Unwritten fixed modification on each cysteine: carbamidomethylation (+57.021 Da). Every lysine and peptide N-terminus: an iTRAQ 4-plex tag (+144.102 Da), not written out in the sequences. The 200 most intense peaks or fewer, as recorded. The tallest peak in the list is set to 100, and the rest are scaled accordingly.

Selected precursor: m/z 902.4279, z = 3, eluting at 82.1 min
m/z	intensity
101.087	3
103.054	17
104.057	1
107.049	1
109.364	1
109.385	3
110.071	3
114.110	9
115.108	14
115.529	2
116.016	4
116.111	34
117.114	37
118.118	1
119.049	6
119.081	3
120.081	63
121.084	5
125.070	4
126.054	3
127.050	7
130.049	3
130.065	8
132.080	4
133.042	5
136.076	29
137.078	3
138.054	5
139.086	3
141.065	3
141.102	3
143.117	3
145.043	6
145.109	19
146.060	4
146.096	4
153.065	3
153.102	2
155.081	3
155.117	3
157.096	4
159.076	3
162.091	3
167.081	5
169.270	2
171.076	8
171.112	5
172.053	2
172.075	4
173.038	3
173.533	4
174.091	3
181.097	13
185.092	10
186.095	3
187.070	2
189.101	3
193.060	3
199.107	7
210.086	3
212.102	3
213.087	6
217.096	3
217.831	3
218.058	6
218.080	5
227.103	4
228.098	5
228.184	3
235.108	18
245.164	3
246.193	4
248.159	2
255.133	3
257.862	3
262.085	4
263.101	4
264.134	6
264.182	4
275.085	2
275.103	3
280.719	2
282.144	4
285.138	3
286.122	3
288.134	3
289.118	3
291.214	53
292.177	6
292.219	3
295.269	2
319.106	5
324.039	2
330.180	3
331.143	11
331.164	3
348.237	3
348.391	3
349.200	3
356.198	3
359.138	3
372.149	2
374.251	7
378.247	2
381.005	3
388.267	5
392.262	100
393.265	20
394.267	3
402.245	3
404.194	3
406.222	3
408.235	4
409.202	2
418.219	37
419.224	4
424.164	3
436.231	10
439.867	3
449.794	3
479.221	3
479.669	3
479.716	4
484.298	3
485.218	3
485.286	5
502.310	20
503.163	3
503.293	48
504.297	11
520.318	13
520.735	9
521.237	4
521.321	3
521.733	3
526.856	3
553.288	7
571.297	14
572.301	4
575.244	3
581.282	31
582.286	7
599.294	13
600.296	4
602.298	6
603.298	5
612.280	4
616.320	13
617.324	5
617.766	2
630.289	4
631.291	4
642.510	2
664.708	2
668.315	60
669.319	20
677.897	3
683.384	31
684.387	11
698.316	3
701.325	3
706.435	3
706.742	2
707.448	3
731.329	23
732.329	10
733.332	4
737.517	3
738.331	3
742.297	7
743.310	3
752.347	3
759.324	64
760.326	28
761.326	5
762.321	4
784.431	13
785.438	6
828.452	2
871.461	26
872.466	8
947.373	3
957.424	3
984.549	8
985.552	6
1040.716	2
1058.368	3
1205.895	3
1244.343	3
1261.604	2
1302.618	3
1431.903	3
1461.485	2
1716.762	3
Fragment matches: y1 +K at 291.214, y2 +T at 392.262, y3 +Q at 520.318, y4 +Y at 683.384, y5 +T at 784.431, y6 +S at 871.461, y7 +L at 984.549, b1 +F at 292.177, b2 +G at 349.200, b3 +S at 436.231, b4 +Y at 599.294, b5 +C at 759.324, b7 +PT at 957.424, y2-H2O at 374.251, y3-H2O at 502.310, y3-NH3 at 503.293, b3-H2O at 418.219, b4-H2O at 581.282, a1 at 264.182, a3 at 408.235, a4 at 571.297, a5 at 731.329, internal-GI-CO at 143.117, internal-AD-CO at 159.076, internal-GI at 171.112, internal-PT-H2O at 181.097, internal-AD at 187.070, internal-PT at 199.107, internal-CG at 218.058, internal-DF-CO at 235.108, internal-TC at 262.085, internal-DF at 263.101, internal-TCG at 319.106, internal-CGI at 331.143, internal-CPT at 359.138, internal-PTTCGI at 630.289, imm F at 120.081, imm C(cam) at 133.042, imm Y at 136.076, whole tag at 145.109, tag reporter at 114.110, tag reporter at 115.108, tag reporter at 116.111, tag reporter at 117.114, tag reporter isotope at 118.118, imm F isotope at 121.084, imm Y isotope at 137.078, y1 isotope at 292.219, y2 isotope at 393.265, y2 2nd isotope at 394.267, b3-H2O isotope at 419.224, y3-NH3 isotope at 504.297, y3 isotope at 521.321, a4 isotope at 572.301, b4-H2O isotope at 582.286, b4 isotope at 600.296, y4 isotope at 684.387, a5 isotope at 732.329, a5 2nd isotope at 733.332, b5 isotope at 760.326, b5 2nd isotope at 761.326, y5 isotope at 785.438, y6 isotope at 872.466, y7 isotope at 985.552
Top candidate: FGSYCPTTCGIADFLSTYQTK (prob. 0.99)
Modifications: only the fixed ones | Precursor mass error: -5.1 ppm | Backbone bonds with an ion: 13 of 20 | From protein: Fibrinogen gamma chain (FGG, P02679) | Observed mass: 2704.262 Da | Residues whose order the peaks leave open: P6-T7, T8-F14

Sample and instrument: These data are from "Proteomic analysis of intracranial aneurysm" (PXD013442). The sample material stems from Homo sapiens. Experimental condition: material: brain vessel tissue; groups in itraq mix: control and three intracranial aneurysm subgroups (pooled). Proteolysis was carried out with trypsin. These are HCD spectra acquired on LTQ Orbitrap.